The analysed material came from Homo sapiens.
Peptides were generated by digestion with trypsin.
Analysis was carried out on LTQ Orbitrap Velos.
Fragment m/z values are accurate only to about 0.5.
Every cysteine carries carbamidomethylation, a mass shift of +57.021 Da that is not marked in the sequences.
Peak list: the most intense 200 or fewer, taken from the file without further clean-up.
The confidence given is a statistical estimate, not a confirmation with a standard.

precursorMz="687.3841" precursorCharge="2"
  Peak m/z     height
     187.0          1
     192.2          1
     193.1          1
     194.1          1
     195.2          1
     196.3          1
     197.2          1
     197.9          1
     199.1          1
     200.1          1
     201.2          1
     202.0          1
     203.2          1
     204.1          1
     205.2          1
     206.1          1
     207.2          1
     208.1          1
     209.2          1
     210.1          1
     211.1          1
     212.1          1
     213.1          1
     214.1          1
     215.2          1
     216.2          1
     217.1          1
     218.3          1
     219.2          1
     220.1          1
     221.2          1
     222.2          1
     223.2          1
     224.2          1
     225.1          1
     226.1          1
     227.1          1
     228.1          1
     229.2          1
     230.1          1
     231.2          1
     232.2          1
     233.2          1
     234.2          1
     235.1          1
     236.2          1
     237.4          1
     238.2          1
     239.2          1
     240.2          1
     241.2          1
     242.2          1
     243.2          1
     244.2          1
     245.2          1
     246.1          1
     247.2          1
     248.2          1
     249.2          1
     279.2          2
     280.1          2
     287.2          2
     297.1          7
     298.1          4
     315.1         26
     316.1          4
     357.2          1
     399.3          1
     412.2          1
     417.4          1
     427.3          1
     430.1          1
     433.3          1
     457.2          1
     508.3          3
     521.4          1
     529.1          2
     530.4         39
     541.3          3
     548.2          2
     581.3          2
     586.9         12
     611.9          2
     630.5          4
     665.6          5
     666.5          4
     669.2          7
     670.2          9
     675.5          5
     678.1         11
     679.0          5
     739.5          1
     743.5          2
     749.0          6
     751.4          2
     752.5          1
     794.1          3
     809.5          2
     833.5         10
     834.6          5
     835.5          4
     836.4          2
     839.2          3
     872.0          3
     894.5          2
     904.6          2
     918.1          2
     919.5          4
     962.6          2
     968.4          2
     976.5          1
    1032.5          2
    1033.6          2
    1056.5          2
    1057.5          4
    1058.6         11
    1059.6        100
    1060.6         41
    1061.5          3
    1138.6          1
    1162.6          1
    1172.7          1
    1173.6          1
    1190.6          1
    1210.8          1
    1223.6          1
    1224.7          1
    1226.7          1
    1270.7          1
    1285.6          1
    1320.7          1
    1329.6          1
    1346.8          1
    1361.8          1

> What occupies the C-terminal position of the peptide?
Lysine, symbol K.

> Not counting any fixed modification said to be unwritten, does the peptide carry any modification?
Yes. Modification(s): a SILAC label on K12.

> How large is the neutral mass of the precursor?
1372.754 Da, from (m/z − 1.00728) × 2.

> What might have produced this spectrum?
- NSIPEPIDPLFK[+4.0251] | 99%

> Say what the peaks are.
| m/z | ion |
|---|---|
| 297.1 | b3-H2O |
| 315.1 | b3 |
| 508.3 | y4 |
| 530.4 | y9++ |
| 541.3 | b5 |
| 586.9 | y10++ |
| 630.5 | y11++ |
| 678.1 | precursor-H2O++ |
| 751.4 | b7 |
| 833.5 | y7 |
| 834.6 | y7 M+1 |
| 962.6 | y8 |
| 1058.6 | b10-H2O |
| 1059.6 | y9 |
| 1060.6 | y9 M+1 |

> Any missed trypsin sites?
None.